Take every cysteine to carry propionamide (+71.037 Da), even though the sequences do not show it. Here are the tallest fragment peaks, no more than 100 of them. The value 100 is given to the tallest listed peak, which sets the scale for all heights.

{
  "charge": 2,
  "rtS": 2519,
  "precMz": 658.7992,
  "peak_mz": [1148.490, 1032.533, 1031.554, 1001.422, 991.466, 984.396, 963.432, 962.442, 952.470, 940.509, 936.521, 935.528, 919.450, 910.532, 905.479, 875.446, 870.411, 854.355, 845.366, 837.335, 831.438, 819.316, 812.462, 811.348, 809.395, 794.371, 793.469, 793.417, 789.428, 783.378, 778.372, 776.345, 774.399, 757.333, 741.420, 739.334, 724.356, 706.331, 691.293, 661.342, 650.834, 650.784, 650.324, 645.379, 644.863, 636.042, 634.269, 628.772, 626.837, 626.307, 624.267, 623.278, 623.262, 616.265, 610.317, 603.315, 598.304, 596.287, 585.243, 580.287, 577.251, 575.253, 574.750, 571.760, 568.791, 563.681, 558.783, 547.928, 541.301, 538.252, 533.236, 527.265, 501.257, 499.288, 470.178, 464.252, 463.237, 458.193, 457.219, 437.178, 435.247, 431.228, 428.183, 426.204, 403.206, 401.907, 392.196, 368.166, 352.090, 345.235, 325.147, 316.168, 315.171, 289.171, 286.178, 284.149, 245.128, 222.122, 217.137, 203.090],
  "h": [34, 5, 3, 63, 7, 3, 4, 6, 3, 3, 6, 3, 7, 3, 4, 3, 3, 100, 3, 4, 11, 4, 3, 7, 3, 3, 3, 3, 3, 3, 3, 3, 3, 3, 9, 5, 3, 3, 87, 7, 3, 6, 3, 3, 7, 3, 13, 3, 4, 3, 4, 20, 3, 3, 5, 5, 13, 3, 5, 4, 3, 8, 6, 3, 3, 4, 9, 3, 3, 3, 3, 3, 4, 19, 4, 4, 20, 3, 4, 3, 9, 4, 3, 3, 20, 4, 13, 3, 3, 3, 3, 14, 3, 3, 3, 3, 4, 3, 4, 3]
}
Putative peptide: APFFYGGCGGNR
Chance of being right: 99%
Mass error: +5.4 ppm | Explained intensity: 56% | Protein: Amyloid-beta precursor protein (APP, P05067) | Position in protein: 317-328 | Taxon: Homo sapiens | Cleavage: one end was not made by the enzyme | Order not fixed by the main ion series: G9-R12
Fragment annotation:
- internal PF, 245.128
- b3, 316.168
- internal PFF, 392.196
- y4, 403.206
- b4, 463.237
- y10++, 574.750
- y10++ isotope, 575.253
- y5, 577.251
- a5, 598.304
- y11++, 623.278
- b5, 626.307
- y6, 634.269
- y7, 691.293
- y8-NH3, 837.335
- y8, 854.355
- y9-NH3, 984.396
- y9, 1001.422
- y10, 1148.490

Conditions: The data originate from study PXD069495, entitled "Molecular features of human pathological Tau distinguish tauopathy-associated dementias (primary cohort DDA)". Derived from Homo sapiens. The peptides come from proteins digested with trypsin. Analysis was carried out on timsTOF Pro.